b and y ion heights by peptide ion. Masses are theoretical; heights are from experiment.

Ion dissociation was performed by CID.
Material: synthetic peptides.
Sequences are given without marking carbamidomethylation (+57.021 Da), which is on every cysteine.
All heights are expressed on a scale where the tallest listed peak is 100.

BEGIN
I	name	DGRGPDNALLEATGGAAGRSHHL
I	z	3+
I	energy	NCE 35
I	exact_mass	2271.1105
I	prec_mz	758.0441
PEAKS
1002.49 <100> b21^2
837.94 <20> y17^2
962.49 <20> y10
896.42 <16> b9
598.26 <15> b6
706.37 <12> y6
972.49 <12> y20^2
933.96 <11> b20^2
777.41 <11> y7
890.44 <10> b19^2
905.47 <10> y9
1063.54 <10> y11
1009.51 <9> b10
569.78 <8> b11^2
269.16 <7> y2
1138.55 <7> b11
567.79 <7> y12^2
712.30 <7> b7
712.84 <7> b15^2
783.34 <7> b8
688.86 <5> y14^2
532.27 <5> y11^2
1134.58 <5> y12
655.82 <5> b13^2
649.35 <5> y5
632.31 <4> y13^2
481.75 <4> y10^2
848.45 <4> y8
483.23 <4> b5
684.33 <4> b14^2
943.98 <4> y19^2
453.24 <4> y9^2
505.26 <3> b10^2
1209.59 <3> b12
745.40 <3> y15^2
605.30 <3> b12^2
448.71 <3> b9^2
329.16 <2> b3
1071.02 <2> b22^2
493.25 <2> y4
1263.62 <2> y13
812.39 <2> b18^2
895.45 <2> y18^2
424.73 <2> y8^2
1310.63 <2> b13
748.36 <1> b16^2
389.21 <1> y7^2
406.22 <1> y3
392.17 <1> b8^2
1367.66 <1> b14
386.18 <1> b4
1079.05 <1> y22^2
325.18 <1> y5^2
1376.70 <1> y14
353.69 <1> y6^2
1424.68 <1> b15
1495.71 <1> b16
242.12 <1> b5^2
1050.54 <1> y21^2
1566.75 <1> b17
247.13 <1> y4^2
1489.79 <1> y15
1560.82 <1> y16
1623.77 <1> b18
1779.87 <1> b19
END

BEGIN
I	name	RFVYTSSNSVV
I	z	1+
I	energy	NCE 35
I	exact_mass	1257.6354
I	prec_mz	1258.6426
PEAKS
1141.56 <100> b10
1042.50 <66> b9
955.46 <46> b8
955.47 <46> y9
841.42 <39> b7
667.36 <15> b5
754.39 <15> b6
693.34 <11> y7
1102.54 <7> y10
856.40 <7> y8
566.31 <7> b4
505.26 <5> y5
403.25 <3> b3
418.23 <1> y4
END

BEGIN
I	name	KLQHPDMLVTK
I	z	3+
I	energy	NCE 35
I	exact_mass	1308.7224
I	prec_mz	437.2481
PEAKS
402.22 <100> y7^2
591.32 <35> y10^2
591.35 <35> y5
507.30 <26> b4
425.72 <14> b7^2
531.79 <9> b9^2
470.75 <6> y8^2
803.43 <5> y7
482.26 <4> b8^2
534.78 <4> y9^2
360.20 <4> b6^2
582.32 <4> b10^2
147.11 <3> y1
706.38 <3> y6
248.16 <3> y2
460.31 <2> y4
242.19 <1> b2
940.49 <1> y8
347.23 <1> y3
254.16 <1> b4^2
370.24 <1> b3
963.51 <1> b8
296.18 <1> y5^2
850.42 <1> b7
604.36 <1> b5
174.12 <1> y3^2
719.38 <1> b6
1062.58 <1> b9
END

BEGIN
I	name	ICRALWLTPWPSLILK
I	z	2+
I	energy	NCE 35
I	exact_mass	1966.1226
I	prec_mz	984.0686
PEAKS
953.58 <100> y8
1297.69 <92> b10
1014.56 <79> b8
913.51 <74> b7
670.45 <50> y6
1054.63 <40> y9
1707.94 <39> b14
800.42 <33> b6
911.02 <28> b15^2
1466.88 <26> y12
854.47 <24> b14^2
501.26 <23> b4
1353.79 <22> y11
856.53 <17> y7
1167.71 <15> y10
614.34 <14> b5
1821.02 <13> b15
1594.86 <13> b13
697.87 <13> b11^2
373.28 <10> y3
797.93 <10> b13^2
927.53 <8> y15^2
677.40 <7> y11^2
847.51 <6> y14^2
486.36 <6> y4
1537.91 <6> y13
1394.74 <6> b11
769.46 <6> y13^2
1481.77 <5> b12
556.31 <5> b9^2
430.22 <5> b3
477.29 <4> y8^2
573.40 <4> y5
733.94 <3> y12^2
584.36 <3> y10^2
1111.61 <2> b9
1694.02 <2> y14
649.35 <1> b10^2
END

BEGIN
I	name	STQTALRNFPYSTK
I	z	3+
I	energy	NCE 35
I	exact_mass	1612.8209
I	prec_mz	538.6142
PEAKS
713.38 <100> y12^2
649.35 <41> y11^2
595.31 <22> y5
510.27 <15> b9^2
598.82 <13> y10^2
563.31 <8> y9^2
506.76 <7> y8^2
189.09 <6> b2
856.42 <4> y7
298.16 <3> y5^2
489.23 <3> b5
436.73 <3> b8^2
418.19 <2> b4
379.71 <2> b7^2
742.38 <2> y6
498.26 <2> y4
640.33 <2> b11^2
371.69 <1> y6^2
872.46 <1> b8
734.36 <1> b13^2
602.31 <1> b6
763.90 <1> y13^2
758.42 <1> b7
317.15 <1> b3
558.79 <1> b10^2
683.84 <1> b12^2
1019.53 <1> b9
248.16 <1> y2
335.19 <1> y3
168.10 <1> y3^2
END